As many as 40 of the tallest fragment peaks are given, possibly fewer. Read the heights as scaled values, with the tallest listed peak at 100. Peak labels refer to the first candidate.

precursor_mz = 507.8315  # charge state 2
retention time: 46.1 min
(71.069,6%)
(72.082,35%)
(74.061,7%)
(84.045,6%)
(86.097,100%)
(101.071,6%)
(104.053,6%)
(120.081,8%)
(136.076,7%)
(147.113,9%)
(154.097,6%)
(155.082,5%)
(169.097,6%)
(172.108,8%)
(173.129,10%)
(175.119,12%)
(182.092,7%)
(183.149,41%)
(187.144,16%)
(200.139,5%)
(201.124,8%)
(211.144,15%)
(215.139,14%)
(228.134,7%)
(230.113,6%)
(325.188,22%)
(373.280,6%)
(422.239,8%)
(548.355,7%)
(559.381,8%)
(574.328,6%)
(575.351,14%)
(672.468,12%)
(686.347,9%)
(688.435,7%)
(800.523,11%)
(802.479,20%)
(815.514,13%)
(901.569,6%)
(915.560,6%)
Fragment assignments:
147.113 y1
373.280 y3
559.381 y5
672.468 y6
800.523 y7
901.569 y8
215.139 b2
325.188 b3-H2O
187.144 a2
173.129 internal LS-CO
201.124 internal LS
230.113 internal TQ
72.082 imm V
74.061 imm T
84.045 imm Q-NH3
86.097 imm L/I
101.071 imm Q
Peptide candidates:
* ITQLSVLLK: 0.99
Mods: none
Elemental formula: C47H87N11O13
Calculated monoisotopic mass: 1013.6485 Da
Precursor mass error: -0.0 ppm
Explained intensity: 55%
Cleavages seen: 6 of 8
Protein match: DNA topoisomerase 1 (topA, P73810)

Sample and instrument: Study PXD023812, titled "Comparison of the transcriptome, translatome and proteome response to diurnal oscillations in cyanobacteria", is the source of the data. The sample derives from Synechocystis sp. PCC 6803 substr. GT-I. The digest was prepared with trypsin. Measured on Q Exactive HF (HCD).